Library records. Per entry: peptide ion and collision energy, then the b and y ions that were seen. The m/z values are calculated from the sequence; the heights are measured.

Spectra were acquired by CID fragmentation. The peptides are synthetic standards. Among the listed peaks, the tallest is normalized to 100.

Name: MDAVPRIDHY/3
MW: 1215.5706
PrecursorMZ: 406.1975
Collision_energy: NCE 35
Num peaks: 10
182.0812 2 y1
247.0747 8 b2
318.1118 1 b3
319.1401 1 y2
400.7061 8 y6++
450.2403 4 y7++
485.7589 35 y8++
518.2557 4 b9++
543.2723 100 y9++
800.4050 2 y6

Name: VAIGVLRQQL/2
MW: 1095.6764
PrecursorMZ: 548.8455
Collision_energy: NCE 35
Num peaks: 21
171.1128 3 b2
260.1605 4 y2
284.1969 8 b3
341.2183 13 b4
388.2191 7 y3
407.2507 2 y7++
419.2689 2 b8++
440.2867 37 b5
463.7927 91 y8++
483.2982 100 b9++
499.3113 7 y9++
544.3202 12 y4
553.3708 2 b6
657.4042 70 y5
709.4719 22 b7
756.4727 14 y6
813.4941 43 y7
837.5305 20 b8
926.5782 9 y8
965.5891 3 b9
997.6153 1 y9

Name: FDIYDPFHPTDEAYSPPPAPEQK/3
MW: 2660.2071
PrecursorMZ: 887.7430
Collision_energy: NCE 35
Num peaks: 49
263.1026 1 b2
275.1714 2 y2
335.1819 3 y6++
376.1867 5 b3
383.7083 17 y7++
432.2347 73 y8++
475.7507 10 y9++
501.2667 21 y4
539.2500 4 b4
557.2824 4 y10++
566.7585 1 b9++
572.3038 4 y5
592.8010 2 y11++
617.2824 3 b10++
654.2770 14 b5
669.3566 14 y6
739.3171 4 b12++
751.3297 5 b6
765.3596 5 y14++
766.4094 39 y7
774.8357 11 b13++
813.8859 11 y15++
856.3674 55 b14++
863.4622 100 y8
898.3981 2 b7
899.8834 34 b15++
948.4098 8 b16++
950.4942 40 y9
955.9496 3 y17++
996.9362 10 b17++
1004.4760 39 y18++
1035.4570 7 b8
1045.4625 4 b18++
1061.9895 9 y19++
1080.9811 42 b19++
1113.5575 9 y10
1129.5074 4 b20++
1132.5098 3 b9
1143.5211 22 y20++
1184.5946 3 y11
1194.0288 44 b21++
1200.0631 11 y21++
1233.5575 2 b10
1257.5767 4 y22++
1348.5845 1 b11
1477.6271 1 b12
1548.6642 5 b13
1711.7275 6 b14
1798.7595 15 b15

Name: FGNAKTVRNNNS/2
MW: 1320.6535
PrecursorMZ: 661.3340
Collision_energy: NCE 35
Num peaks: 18
220.0928 1 y2
319.1401 19 b3
390.1772 19 b4
502.2676 15 y9++
518.2722 14 b5
551.7913 14 b10++
559.2891 20 y10++
587.7998 25 y11++
604.2798 32 y5
608.8127 68 b11++
619.3198 19 b6
703.3482 30 y6
718.3882 11 b7
804.3959 100 y7
874.4894 9 b8
932.4908 41 y8
988.5323 3 b9
1003.5280 7 y9

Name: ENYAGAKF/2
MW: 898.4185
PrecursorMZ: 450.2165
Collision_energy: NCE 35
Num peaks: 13
166.0863 42 y1
244.0928 4 b2
294.1812 83 y2
328.6738 7 y6++
365.2183 15 y3
367.6770 9 b7++
407.1561 5 b3
422.2398 100 y4
478.1932 3 b4
493.2769 34 y5
606.2518 5 b6
656.3402 16 y6
734.3468 16 b7